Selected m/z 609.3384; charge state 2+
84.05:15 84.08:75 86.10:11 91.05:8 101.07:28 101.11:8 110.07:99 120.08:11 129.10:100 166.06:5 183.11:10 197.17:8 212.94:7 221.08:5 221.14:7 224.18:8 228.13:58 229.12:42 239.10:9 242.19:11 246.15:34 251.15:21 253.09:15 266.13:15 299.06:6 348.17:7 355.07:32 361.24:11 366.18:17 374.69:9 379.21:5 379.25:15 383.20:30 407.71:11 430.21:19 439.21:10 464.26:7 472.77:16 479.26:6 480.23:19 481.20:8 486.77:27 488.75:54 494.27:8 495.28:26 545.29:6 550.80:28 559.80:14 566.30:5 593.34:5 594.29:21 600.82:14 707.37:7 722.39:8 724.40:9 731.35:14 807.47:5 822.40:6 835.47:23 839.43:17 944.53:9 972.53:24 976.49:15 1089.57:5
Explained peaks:
246.15  y2 +QV
383.20  y3 +H
724.40  y6 +VEL
839.43  y7 +D
976.49  y8 +H
488.75  y8 2+
1089.57  y9 +L
545.29  y9 2+
242.19  b2 +KL
379.25  b3 +H
494.27  b4 +D
593.34  b5 +V
722.39  b6 +E
835.47  b7 +L
972.53  b8 +H
486.77  b8 2+
550.80  b9 2+ +Q
228.13  y2-H2O
229.12  y2-NH3
366.18  y3-NH3
479.26  y4-NH3
707.37  y6-NH3
822.40  y7-NH3
480.23  y8-NH3 2+
224.18  b2-H2O
361.24  b3-H2O
101.11  a1
807.47  a7
944.53  a8
600.82  precursor-NH3 2+
251.15  int LH
253.09  int HD
266.13  int HQ
379.21  int LHQ
481.20  int HDVE
84.05  immonium E-H2O
84.08  immonium K-NH3
86.10  immonium L/I
101.07  immonium Q
110.07  immonium H
Rank 1: KLHDVELHQV, confident, 99%
Modifications: none | Molecular formula: C54H88N16O16 | Mass error: +4.8 ppm | Matched intensity: 69% | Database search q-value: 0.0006 | Protein: Guanine nucleotide-binding protein subunit beta-5 (GNB5, O14775) | Location: 74-83 | Taxon: Homo sapiens | Neutral mass: 1216.662 Da

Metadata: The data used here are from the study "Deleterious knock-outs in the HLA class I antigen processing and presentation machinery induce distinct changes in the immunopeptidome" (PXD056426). Taxon: Homo sapiens. Sample details: strain: HAP1; material: cultured cells; extract: HLA class I immunopeptides (W6/32 immunoprecipitation). Note that the peptides were measured with no protease digestion. Precursors were fragmented using HCD; instrument: Q Exactive HF.